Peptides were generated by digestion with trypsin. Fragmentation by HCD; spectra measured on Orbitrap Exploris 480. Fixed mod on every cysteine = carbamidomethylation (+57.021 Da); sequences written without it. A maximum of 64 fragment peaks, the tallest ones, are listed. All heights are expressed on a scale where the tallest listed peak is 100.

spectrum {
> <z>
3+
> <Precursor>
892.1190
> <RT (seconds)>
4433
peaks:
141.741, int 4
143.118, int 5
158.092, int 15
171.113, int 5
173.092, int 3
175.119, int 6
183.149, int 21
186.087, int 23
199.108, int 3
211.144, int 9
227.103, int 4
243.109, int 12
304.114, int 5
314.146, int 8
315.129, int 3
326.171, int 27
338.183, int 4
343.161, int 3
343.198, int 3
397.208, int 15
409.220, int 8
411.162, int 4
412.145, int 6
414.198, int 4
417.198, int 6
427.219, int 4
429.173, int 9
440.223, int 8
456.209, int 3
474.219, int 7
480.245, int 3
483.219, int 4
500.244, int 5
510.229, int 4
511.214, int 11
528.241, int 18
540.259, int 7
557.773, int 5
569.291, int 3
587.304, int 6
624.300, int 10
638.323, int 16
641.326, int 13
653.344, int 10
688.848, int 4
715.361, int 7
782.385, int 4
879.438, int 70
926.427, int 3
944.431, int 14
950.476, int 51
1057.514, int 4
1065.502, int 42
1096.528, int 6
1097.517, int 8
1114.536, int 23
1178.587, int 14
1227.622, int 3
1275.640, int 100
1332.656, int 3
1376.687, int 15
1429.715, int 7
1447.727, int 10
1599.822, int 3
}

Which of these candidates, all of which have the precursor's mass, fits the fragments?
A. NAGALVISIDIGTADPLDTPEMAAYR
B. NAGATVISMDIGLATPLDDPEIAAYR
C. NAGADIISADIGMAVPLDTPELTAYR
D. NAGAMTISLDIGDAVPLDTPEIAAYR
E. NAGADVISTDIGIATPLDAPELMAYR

Option E. Ion matches (b and y): 6 for A, 6 for B, 12 for C, 7 for D and 26 for E.

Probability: 99%
Peak assignments:
  175.119 y1 +R
  338.183 y2 +Y
  409.220 y3 +A
  540.259 y4 +M
  653.344 y5 +L
  782.385 y6 +E
  879.438 y7 +P
  440.223 y7(2+)
  950.476 y8 +A
  1065.502 y9 +D
  1178.587 y10 +L
  1275.640 y11 +P
  638.323 y11(2+)
  1376.687 y12 +T
  688.848 y12(2+)
  1447.727 y13 +A
  186.087 b2 +NA
  243.109 b3 +G
  314.146 b4 +A
  429.173 b5 +D
  528.241 b6 +V
  641.326 b7 +I
  944.431 b10 +STD
  1057.514 b11 +I
  1114.536 b12 +G
  1227.622 b13 +I
  1429.715 y13-H2O
  715.361 y13-H2O(2+)
  1599.822 y15-H2O
  411.162 b5-H2O
  412.145 b5-NH3
  510.229 b6-H2O
  511.214 b6-NH3
  624.300 b7-NH3
  926.427 b10-H2O
  1096.528 b12-H2O
  1097.517 b12-NH3
  158.092 a2
  500.244 a6
  143.118 IG-CO internal
  171.113 IG internal
  173.092 AT internal
  183.149 PL-CO internal
  199.108 TP internal
  211.144 PL internal
  227.103 PE internal
  304.114 STD internal
  315.129 AGAD internal
  326.171 PLD internal
  343.161 GADV internal
  343.198 GIAT internal
  397.208 PLDA internal
  417.198 ISTD internal
  427.219 TPLD internal